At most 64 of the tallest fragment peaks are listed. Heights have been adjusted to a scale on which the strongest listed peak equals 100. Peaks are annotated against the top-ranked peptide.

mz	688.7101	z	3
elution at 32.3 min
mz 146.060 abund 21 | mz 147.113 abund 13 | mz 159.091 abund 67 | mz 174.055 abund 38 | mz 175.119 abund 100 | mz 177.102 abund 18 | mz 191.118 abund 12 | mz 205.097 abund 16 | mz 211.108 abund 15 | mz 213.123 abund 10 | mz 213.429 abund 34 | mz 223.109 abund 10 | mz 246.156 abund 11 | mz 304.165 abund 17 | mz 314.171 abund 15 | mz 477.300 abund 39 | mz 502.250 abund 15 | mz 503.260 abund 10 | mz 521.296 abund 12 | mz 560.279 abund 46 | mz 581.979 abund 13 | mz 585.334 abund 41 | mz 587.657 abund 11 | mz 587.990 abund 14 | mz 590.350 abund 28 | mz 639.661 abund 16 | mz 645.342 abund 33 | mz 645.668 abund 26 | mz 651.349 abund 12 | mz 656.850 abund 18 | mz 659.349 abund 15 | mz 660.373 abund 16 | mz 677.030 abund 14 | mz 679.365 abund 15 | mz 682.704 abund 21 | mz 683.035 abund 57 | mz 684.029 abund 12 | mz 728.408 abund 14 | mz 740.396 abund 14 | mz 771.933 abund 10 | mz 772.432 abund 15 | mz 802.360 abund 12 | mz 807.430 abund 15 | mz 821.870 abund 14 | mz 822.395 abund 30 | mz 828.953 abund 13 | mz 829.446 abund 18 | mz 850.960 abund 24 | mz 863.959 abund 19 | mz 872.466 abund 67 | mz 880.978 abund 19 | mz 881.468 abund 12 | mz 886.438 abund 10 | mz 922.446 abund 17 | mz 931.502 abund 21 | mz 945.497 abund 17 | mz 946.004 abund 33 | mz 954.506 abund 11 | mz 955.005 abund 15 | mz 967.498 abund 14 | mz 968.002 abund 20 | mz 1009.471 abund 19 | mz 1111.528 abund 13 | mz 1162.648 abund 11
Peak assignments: 175.119 = y1 +R; 585.334 = y5; 477.300 = y8²⁺ +LVR; 590.350 = y10²⁺ +PE; 587.657 = y15³⁺; 304.165 = b2 +LW(kyn); 1111.528 = b9; 740.396 = b12²⁺ +LVR; 880.978 = b15²⁺ +PAL; 945.497 = b16²⁺ +E; 1162.648 = y10-NH3; 728.408 = y12-NH3²⁺; 771.933 = y13-NH3²⁺; 828.953 = y14-NH3²⁺; 967.498 = y16-NH3²⁺; 872.466 = b15-NH3²⁺; 682.704 = precursor-H2O³⁺; 683.035 = precursor-NH3³⁺; 314.171 = internal-ALE; 159.091 = immonium W; 587.990 = y15³⁺ isotope; 772.432 = y13-NH3²⁺ isotope; 946.004 = b16²⁺ isotope; 968.002 = y16-NH3²⁺ isotope
ID: LW(kyn)SNSHRPELVRPALER (0.40)
Neutral mass: 2063.108 Da

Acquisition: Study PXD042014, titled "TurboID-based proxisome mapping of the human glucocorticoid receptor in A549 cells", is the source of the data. The biological material was derived from Homo sapiens. The proteins underwent trypsin digestion. Instrument and fragmentation method: Q Exactive HF, HCD.